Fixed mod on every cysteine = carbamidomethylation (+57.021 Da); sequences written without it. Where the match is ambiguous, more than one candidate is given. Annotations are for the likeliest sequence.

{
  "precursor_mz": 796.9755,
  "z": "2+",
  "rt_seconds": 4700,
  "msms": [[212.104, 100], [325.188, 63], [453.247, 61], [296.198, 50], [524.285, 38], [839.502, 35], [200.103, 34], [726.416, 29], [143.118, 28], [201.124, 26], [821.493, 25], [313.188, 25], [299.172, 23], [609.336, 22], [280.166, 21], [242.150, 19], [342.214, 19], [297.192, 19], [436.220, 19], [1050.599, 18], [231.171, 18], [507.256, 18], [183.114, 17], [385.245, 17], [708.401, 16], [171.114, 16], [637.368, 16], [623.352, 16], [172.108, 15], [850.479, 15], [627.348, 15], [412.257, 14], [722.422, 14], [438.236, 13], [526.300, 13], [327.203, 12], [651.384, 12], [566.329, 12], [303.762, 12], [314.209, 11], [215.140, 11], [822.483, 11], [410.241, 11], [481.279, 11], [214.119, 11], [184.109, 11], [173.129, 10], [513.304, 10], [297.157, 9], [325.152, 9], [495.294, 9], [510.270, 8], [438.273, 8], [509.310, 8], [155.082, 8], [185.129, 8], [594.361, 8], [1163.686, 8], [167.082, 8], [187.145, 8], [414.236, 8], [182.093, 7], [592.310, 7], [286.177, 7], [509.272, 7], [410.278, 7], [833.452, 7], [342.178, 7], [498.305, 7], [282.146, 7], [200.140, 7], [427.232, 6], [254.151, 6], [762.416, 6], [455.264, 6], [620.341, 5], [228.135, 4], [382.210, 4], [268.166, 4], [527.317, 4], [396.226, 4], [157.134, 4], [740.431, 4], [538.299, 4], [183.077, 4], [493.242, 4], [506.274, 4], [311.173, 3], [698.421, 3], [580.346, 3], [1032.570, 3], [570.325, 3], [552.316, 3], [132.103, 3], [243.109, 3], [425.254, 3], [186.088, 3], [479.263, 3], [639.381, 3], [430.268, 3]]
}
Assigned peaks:
132.103 y1+ +L
231.171 y2+ +V
430.268 y4+ +QA
201.124 b2+ +VT
314.209 b3+ +I
385.245 b4+ +A
513.304 b5+ +Q
570.325 b6+ +G
627.348 b7+ +G
726.416 b8+ +V
839.502 b9+ +L
1050.599 b11+ +PN
1163.686 b12+ +I
412.257 y4-H2O+
183.114 b2-H2O+
296.198 b3-H2O+
495.294 b5-H2O+
552.316 b6-H2O+
609.336 b7-H2O+
708.401 b8-H2O+
821.493 b9-H2O+
173.129 a2+
698.421 a8+
214.119 internal GGV
243.109 internal QGG
268.166 internal TIA-H2O
286.177 internal TIA
299.172 internal QAV
313.188 internal IAQ
325.188 internal LPN
327.203 internal GGVL
342.178 internal QGGV
414.236 internal TIAQ
427.232 internal NIQA
438.273 internal LPNI
453.247 internal PNIQ
524.285 internal PNIQA
623.352 internal PNIQAV
Putative peptide: VTIAQGGVLPNIQAVL 99%
Chemical formula: C72H125N19O21; Mass error: +4.2 ppm; Precursor neutral mass: 1591.936 Da; Termini: one end was not made by the enzyme; Residues whose order the peaks leave open: V1-T2, P10-N11, Q13-A14

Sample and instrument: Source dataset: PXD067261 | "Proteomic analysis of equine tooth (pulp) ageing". Sample source (organism): Equus caballus. Conditions of this sample: material: dental pulp of cheek tooth; extract: guanidine hydrochloride extract. Proteins were proteolysed with trypsin. The peptides were measured on Q Exactive HF.